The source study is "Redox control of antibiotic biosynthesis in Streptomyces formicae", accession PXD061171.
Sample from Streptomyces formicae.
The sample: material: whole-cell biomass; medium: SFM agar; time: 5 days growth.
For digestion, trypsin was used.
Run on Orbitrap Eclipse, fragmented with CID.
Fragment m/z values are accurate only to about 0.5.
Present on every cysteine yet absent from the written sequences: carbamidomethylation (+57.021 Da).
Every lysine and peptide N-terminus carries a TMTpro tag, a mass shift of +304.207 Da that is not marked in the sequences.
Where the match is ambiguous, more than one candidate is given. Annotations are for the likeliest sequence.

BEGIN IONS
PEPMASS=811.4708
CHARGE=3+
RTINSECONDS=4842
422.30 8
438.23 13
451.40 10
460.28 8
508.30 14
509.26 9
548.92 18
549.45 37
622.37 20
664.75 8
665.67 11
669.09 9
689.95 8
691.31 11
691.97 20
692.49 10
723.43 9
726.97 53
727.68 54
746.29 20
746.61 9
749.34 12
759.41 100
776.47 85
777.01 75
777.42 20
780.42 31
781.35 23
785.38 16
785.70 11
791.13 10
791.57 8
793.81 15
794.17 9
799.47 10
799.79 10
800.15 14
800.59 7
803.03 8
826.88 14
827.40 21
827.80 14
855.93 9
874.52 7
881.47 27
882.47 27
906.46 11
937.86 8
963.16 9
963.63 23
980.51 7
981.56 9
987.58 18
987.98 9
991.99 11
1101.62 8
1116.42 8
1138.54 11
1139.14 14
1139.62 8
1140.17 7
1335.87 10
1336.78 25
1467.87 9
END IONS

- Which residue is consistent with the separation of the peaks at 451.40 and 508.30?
  A difference of 56.90 is observed; it matches glycine (G), residue mass 57.02.

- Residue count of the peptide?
  18 residues in total.

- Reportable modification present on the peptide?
  No, there is none to report.

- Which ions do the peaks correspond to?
  451.40 is y_1; 508.30 is y_2; 622.37 is y_3; 723.43 is y_4; 780.42 is y_5; 881.47 is y_6; 980.51 is y_7; 422.30 is b_5^2; 691.31 is b_10^2; 726.97 is b_11^2; 776.47 is b_12^2; 827.40 is b_13^2; 855.93 is b_14^2; 906.46 is b_15^2; 963.16 is b_16^2; 991.99 is b_17^2

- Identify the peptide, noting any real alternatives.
  1. LRGPDAAPWLAVTGTNGK	99%

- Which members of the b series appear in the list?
  b5, b10, b11, b12, b13, b14, b15, b16 and b17.

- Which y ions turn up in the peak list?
  y1, y2, y3, y4, y5, y6 and y7.

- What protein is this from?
  UDP-N-acetylmuramoylalanine--D-glutamate ligase (murD, A0A291Q6L4), residues 113 to 130.

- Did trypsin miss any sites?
  The missed-cleavage count is 1, with no cut after R2.